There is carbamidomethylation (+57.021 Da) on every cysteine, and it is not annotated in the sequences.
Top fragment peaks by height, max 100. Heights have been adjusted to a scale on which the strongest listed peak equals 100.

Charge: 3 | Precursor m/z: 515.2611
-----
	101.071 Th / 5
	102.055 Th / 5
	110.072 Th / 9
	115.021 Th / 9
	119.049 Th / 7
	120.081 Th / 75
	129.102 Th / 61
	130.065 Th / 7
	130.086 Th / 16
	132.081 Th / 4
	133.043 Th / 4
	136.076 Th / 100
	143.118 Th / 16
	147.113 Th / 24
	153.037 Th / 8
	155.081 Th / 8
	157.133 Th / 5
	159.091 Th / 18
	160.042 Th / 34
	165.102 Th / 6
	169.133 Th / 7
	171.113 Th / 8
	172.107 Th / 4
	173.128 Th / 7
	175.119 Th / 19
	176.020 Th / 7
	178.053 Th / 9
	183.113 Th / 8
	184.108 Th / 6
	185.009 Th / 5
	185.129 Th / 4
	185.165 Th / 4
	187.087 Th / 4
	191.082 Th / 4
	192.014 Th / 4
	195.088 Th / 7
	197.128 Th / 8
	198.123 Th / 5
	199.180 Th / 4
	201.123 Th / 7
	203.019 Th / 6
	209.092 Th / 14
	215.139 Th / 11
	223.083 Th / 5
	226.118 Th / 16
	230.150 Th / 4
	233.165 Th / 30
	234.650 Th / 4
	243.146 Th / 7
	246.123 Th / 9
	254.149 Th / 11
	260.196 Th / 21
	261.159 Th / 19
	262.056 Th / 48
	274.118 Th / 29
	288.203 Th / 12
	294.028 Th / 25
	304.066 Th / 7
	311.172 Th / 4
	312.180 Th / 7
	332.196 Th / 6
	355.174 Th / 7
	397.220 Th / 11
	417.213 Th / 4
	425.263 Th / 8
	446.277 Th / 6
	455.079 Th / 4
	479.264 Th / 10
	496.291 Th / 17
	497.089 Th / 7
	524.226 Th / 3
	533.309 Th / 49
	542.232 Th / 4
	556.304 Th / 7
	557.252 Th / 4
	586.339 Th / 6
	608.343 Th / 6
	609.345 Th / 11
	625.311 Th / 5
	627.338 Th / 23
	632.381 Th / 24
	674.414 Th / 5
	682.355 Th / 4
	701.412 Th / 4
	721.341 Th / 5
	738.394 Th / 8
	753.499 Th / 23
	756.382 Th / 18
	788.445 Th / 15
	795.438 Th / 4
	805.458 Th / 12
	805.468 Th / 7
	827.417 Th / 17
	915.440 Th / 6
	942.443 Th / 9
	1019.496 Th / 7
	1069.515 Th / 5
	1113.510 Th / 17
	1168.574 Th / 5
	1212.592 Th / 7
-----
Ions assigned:
* 175.119 = y1+
* 312.180 = y2+
* 425.263 = y3+
* 556.304 = y4+
* 627.338 = y5+
* 756.382 = y6+
* 827.417 = y7+
* 942.443 = y8+
* 1113.510 = y10+
* 557.252 = y10++
* 1212.592 = y11+
* 261.159 = b2+
* 332.196 = b3+
* 243.146 = b2-H2O+
* 233.165 = a2+
* 102.055 = imm(E)
* 110.072 = imm(H)
* 120.081 = imm(F)
Match: FLAVGNDAEAMLHR (firm, 99%)
PTMs: none
Matched intensity: 23%
Backbone bonds with an ion: 11 of 13
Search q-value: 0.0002
Order not fixed by the main ion series: F1-L2, G5-N6

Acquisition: Digestion was done with trypsin. Where isotope peaks gave a fragment's charge, it was converted to its singly charged m/z.